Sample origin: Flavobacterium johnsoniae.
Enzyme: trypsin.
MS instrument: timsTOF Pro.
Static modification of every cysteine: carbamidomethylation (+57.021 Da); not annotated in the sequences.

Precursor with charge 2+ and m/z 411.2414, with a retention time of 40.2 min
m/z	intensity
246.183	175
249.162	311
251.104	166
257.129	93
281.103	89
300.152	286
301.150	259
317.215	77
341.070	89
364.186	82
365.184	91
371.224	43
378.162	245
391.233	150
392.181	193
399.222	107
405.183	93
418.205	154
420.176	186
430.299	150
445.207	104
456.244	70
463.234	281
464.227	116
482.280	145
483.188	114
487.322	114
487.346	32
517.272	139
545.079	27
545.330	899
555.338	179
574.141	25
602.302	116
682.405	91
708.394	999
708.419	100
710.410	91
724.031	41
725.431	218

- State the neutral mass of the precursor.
  Subtract 1.00728 from the m/z and multiply the result by 2: 820.468 Da.

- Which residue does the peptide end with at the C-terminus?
  The residue is lysine (K).

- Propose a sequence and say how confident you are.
  LYDIAVK
Confidence: 0.99
Competing matches: n/a

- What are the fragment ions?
  246.183 = y2 | 317.215 = y3 | 430.299 = y4 | 545.330 = y5 | 708.394 = y6 | 392.181 = b3 | 249.162 = a2 | 364.186 = a3 | 399.222 = internal-DIAV

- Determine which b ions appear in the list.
  b3.

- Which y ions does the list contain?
  y2, y3, y4, y5 and y6.

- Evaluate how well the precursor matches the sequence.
  The error is -1.5 ppm relative to the theoretical m/z of 411.2420.